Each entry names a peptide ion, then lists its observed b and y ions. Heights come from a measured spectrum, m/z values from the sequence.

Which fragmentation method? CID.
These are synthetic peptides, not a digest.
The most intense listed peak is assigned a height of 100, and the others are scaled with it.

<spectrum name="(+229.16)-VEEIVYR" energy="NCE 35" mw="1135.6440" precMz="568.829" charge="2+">
<mz>175.12 329.24 338.18 437.25 458.28 550.33 587.32 679.38 700.41 799.48 808.42 962.54</mz>
<relInt>22 19 6 6 29 55 57 25 56 100 34 39</relInt>
<annotation>"y(1)" "b(1)" "y(2)" "y(3)" "b(2)" "y(4)" "b(3)" "y(5)" "b(4)" "b(5)" "y(6)" "b(6)"</annotation>
</spectrum>

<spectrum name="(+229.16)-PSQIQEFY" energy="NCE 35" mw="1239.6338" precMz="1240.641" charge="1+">
<mz>414.26 542.31 655.40 783.46 912.50 1059.57</mz>
<relInt>5 34 33 44 100 92</relInt>
<annotation>"b(2)" "b(3)" "b(4)" "b(5)" "b(6)" "b(7)"</annotation>
</spectrum>

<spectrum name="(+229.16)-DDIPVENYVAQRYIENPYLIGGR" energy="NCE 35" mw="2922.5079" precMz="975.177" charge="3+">
<mz>345.20 388.23 402.25 460.22 515.33 573.31 670.36 725.89 769.43 775.45 789.92 815.43 825.44 874.98 889.49 896.96 898.47 953.50 956.51 1012.51 1013.53 1018.02 1018.53 1075.04 1078.05 1123.57 1127.58 1131.62 1176.11 1205.10 1232.65 1261.64 1274.65 1290.17 1294.68 1318.18 1345.68 1346.69 1375.21 1473.74 1792.91</mz>
<relInt>7 3 4 44 3 19 3 1 6 10 3 6 4 4 33 6 10 28 29 8 30 27 24 22 4 4 4 5 41 7 100 11 8 27 8 7 2 6 13 1 2</relInt>
<annotation>"b(1)" "y(7)++" "y(4)" "b(2)" "y(5)" "b(3)" "b(4)" "y(12)++" "b(5)" "y(7)" "y(13)++" "b(12)++" "y(14)++" "y(15)++" "y(8)" "b(13)++" "b(6)" "b(14)++" "y(16)++" "b(7)" "y(17)++" "b(15)++" "y(9)" "b(16)++" "y(18)++" "b(17)++" "y(19)++" "y(10)" "y(20)++" "b(18)++" "y(21)++" "b(19)++" "b(9)" "y(22)++" "y(11)" "b(20)++" "b(10)" "b(21)++" "b(22)++" "b(11)" "b(13)"</annotation>
</spectrum>

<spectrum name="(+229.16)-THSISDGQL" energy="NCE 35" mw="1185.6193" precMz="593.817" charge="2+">
<mz>260.16 317.18 378.22 432.21 435.73 464.24 468.28 519.24 528.27 555.31 632.33 668.39 719.36 755.42 870.45 927.47</mz>
<relInt>1 2 2 2 7 7 4 13 100 4 1 13 1 5 9 5</relInt>
<annotation>"y(2)" "y(3)" "b(5)++" "y(4)" "b(6)++" "b(7)++" "b(2)" "y(5)" "b(8)++" "b(3)" "y(6)" "b(4)" "y(7)" "b(5)" "b(6)" "b(7)"</annotation>
</spectrum>

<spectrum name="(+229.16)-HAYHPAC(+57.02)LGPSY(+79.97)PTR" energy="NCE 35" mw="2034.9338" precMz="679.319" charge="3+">
<mz>301.17 367.23 369.70 373.22 400.67 418.22 429.18 438.27 453.74 485.72 533.76 565.74 590.30 601.33 616.25 618.81 649.78 667.34 703.28 710.85 718.31 738.39 799.84 800.33 832.37 835.44 857.36 906.48 931.42 970.44 1130.47 1179.59 1201.51 1236.61 1298.56</mz>
<relInt>3 4 28 8 7 7 2 11 45 2 39 6 40 38 10 40 100 28 5 20 3 94 3 51 6 2 80 6 14 23 9 2 6 2 8</relInt>
<annotation>"b(3)++" "b(1)" "b(4)++" "y(3)" "y(6)++" "b(5)++" "y(7)++" "b(2)" "b(6)++" "y(8)++" "b(7)++" "y(9)++" "b(8)++" "b(3)" "y(4)" "b(9)++" "y(11)++" "b(10)++" "y(5)" "b(11)++" "y(12)++" "b(4)" "y(13)++" "y(6)" "b(12)++" "b(5)" "y(7)" "b(6)" "b(14)++" "y(8)" "y(9)" "b(8)" "y(10)" "b(9)" "y(11)"</annotation>
</spectrum>

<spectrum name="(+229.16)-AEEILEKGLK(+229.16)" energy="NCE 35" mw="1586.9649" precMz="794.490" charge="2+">
<mz>301.21 376.28 402.26 430.25 458.81 489.36 515.35 546.38 559.29 606.86 644.39 672.38 674.48 785.46 803.52 914.50 916.60 1029.69 1042.60 1099.62 1158.73 1212.70</mz>
<relInt>6 78 7 44 3 5 15 79 1 35 18 100 76 77 2 74 87 1 56 1 39 53</relInt>
<annotation>"b(1)" "y(1)" "y(5)++" "b(2)" "y(6)++" "y(2)" "y(7)++" "y(3)" "b(3)" "b(9)++" "y(9)++" "b(4)" "y(4)" "b(5)" "y(5)" "b(6)" "y(6)" "y(7)" "b(7)" "b(8)" "y(8)" "b(9)"</annotation>
</spectrum>

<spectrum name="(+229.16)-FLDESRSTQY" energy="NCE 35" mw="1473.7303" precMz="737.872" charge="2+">
<mz>310.14 377.24 489.27 490.32 498.22 532.78 583.31 605.35 647.34 654.32 741.35 821.42 870.40 977.53 985.42 1098.51 1165.61</mz>
<relInt>1 14 12 12 1 6 4 100 22 2 4 5 66 1 11 17 1</relInt>
<annotation>"y(2)" "b(1)" "b(6)++" "b(2)" "y(4)" "b(7)++" "b(8)++" "b(3)" "b(9)++" "y(5)" "y(6)" "b(5)" "y(7)" "b(6)" "y(8)" "y(9)" "b(8)"</annotation>
</spectrum>